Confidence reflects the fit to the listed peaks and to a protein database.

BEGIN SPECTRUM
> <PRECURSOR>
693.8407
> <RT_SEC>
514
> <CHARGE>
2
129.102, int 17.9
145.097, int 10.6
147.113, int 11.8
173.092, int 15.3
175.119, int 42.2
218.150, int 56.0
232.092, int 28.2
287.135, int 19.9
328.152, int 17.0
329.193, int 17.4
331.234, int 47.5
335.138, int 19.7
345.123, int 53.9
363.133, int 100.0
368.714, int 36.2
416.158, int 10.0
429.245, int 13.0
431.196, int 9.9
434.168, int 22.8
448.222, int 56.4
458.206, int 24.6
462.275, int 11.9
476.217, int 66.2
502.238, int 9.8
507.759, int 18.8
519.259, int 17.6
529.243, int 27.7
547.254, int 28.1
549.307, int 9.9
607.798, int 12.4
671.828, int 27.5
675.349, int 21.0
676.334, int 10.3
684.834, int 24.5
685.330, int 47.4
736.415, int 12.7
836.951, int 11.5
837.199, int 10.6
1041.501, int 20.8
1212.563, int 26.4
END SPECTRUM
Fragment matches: parent-NH3 2+ (685.330) | y1 (175.119) | y5 2+ (368.714) | b10 (1212.563) | parent-H2O 2+ (684.834) | y7 2+ (507.759) | b2 (173.092) | y5 (736.415) | y9 2+ (607.798) | a2 (145.097)
ID: TAAEYDNYRKR
Match confidence: 90%
Not ruled out: none
Molecular formula: C59H91N19O20
Calculated mass: 1385.6688 Da
Share of listed intensity explained: 24%
Backbone bonds with an ion: 4 of 10
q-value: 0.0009
Taxon: Akkermansia muciniphila
Precursor neutral mass: 1385.667 Da

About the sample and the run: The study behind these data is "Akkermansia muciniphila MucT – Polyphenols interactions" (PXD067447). The sample was taken from Akkermansia muciniphila ATCC BAA-835. Conditions of this sample: strain: MucT (ATCC BAA-835); material: cells; medium: basal medium; treatment: vehicle control; time: 12 h. Digestion protease: trypsin. Tandem mass spectra were obtained on Orbitrap Exploris 480 by means of HCD fragmentation.